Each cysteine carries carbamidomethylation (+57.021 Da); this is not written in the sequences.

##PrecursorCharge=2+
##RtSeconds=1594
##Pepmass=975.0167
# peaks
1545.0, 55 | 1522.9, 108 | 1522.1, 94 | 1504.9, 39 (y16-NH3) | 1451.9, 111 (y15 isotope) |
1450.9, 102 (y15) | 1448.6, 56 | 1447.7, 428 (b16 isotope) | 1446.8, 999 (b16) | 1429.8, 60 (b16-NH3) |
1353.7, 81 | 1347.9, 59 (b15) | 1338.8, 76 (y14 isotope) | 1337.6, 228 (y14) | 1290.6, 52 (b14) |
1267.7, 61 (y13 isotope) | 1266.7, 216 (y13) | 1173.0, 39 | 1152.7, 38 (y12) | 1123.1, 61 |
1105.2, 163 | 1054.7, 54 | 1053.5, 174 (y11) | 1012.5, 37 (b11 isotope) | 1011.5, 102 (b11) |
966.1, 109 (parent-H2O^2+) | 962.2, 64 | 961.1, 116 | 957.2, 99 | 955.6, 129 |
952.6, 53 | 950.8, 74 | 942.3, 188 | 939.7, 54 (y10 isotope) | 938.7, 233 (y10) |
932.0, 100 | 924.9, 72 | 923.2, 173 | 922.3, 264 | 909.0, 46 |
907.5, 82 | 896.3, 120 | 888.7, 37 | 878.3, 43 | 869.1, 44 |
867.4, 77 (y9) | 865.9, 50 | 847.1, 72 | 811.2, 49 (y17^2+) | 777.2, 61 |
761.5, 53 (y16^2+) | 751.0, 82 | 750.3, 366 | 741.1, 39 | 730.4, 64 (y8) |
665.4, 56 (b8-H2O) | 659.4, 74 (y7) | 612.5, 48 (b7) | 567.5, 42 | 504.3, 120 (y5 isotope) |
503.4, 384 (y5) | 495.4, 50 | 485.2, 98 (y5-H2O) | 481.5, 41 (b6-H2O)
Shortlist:
1. VGTAVAIANVDAHAGVPGAMK, 0.99
Bond coverage: 13 of 20
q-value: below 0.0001
From protein: Ribulokinase (araB, A0AAC9QUT7)
Species: Eubacterium limosum
Stretches of unproven order: V1-A4, P17-K21

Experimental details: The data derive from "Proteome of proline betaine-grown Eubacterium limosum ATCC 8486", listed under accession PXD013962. The sample was prepared from Eubacterium limosum. The proteins were cleaved with trypsin. Data acquired on Orbitrap Fusion. Fragments were measured at unit resolution, so match them within 0.5 m/z.